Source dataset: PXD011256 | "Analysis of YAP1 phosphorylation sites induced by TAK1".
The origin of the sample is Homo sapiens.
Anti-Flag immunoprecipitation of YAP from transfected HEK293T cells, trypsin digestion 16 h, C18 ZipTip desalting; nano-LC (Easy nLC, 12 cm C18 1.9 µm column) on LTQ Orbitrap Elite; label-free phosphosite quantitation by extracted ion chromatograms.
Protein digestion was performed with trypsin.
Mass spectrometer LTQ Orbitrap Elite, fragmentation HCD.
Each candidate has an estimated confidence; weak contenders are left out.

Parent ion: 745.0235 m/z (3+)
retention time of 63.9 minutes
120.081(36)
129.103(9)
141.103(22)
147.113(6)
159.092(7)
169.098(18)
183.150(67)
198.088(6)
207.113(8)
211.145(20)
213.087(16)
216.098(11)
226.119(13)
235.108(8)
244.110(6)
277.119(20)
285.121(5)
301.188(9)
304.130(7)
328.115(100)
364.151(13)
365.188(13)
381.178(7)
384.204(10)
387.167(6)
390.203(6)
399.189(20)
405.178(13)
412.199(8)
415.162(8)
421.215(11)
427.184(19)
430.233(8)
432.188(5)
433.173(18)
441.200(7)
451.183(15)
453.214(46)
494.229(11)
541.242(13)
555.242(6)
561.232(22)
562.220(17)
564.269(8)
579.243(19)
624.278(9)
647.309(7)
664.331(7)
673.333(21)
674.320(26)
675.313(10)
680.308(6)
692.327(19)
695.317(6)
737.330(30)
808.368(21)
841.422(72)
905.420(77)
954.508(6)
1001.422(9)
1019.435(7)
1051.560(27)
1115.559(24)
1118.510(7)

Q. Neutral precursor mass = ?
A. First m/z − 1.00728, then × 3: 2232.049 Da.

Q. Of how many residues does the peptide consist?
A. Its length is 20 residues.

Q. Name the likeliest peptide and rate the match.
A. QSSFEIPDDVPLPAGWEM[+15.9949]AK (near certain)

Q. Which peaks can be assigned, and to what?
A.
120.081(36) [Imm-F]
129.103(9) [y1-H2O]
141.103(22) [int(PA-CO)]
147.113(6) [y1]
159.092(7) [Imm-W]
169.098(18) [int(PA)]
183.150(67) [int(IP-CO)]
198.088(6) [b2-H2O]
207.113(8) [int(SF-CO)]
211.145(20) [int(IP)]
213.087(16) [int(PD)]
216.098(11) [b2]
226.119(13) [int(PAG)]
235.108(8) [int(SF)]
244.110(6) [int(GW)]
277.119(20) [int(FE)]
285.121(5) [b3-H2O]
301.188(9) [y3-CH4SO]
304.130(7) [none]
328.115(100) [int(PDD)]
364.151(13) [int(SFE)]
365.188(13) [y3]
381.178(7) [none]
384.204(10) [none]
387.167(6) [none]
390.203(6) [int(FEI)]
399.189(20) [none]
405.178(13) [none]
412.199(8) [int(PAGW)]
415.162(8) [none]
421.215(11) [y8-CH4SO 2+]
427.184(19) [int(PDDV)]
430.233(8) [y4-CH4SO]
432.188(5) [b4-H2O]
433.173(18) [b4-NH3]
441.200(7) [int(IPDD)]
451.183(15) [int(SSFE)]
453.214(46) [y8 2+]
494.229(11) [y4]
541.242(13) [int(PAGWE)]
555.242(6) [none]
561.232(22) [b5-H2O]
562.220(17) [b5-NH3]
564.269(8) [none]
579.243(19) [b5]
624.278(9) [none]
647.309(7) [none]
664.331(7) [a6]
673.333(21) [y6-CH4SO]
674.320(26) [b6-H2O]
675.313(10) [none]
680.308(6) [y5]
692.327(19) [b6]
695.317(6) [none]
737.330(30) [y6]
808.368(21) [y7]
841.422(72) [y8-CH4SO]
905.420(77) [y8]
954.508(6) [y9-CH4SO]
1001.422(9) [b9-H2O]
1019.435(7) [b9]
1051.560(27) [y10-CH4SO]
1115.559(24) [y10]
1118.510(7) [b10]

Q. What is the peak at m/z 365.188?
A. m/z 365.188 is labelled y3, which refers to the last 3 residues (MAK), charge 1+.

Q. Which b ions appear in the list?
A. b2, b5, b6, b9 and b10.